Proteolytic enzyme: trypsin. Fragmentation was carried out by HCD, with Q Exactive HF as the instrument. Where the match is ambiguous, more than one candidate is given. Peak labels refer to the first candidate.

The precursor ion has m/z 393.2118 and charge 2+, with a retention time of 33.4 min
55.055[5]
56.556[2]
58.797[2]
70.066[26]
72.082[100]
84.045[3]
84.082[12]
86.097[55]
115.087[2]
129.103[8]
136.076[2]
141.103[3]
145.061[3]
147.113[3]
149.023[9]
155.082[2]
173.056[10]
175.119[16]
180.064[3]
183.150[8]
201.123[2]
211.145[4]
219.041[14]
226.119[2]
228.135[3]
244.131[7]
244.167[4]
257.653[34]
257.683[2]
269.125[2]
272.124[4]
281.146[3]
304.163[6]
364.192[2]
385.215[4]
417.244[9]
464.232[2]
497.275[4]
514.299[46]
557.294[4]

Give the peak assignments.
175.119  y1
304.163  y2
417.244  y3
514.299  y4
257.653  y4++
173.056  b2
272.124  b3
497.275  y4-NH3
145.061  a2
244.131  a3
183.150  int(PI-CO)
211.145  int(PI)
70.066  imm(P)
72.082  imm(V)
84.045  imm(E-H2O)
86.097  imm(L/I)

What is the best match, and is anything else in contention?
DGVPIER (0.99)

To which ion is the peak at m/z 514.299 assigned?
That's y4 at m/z 514.299, in other words the last 4 residues (PIER), charge 1+.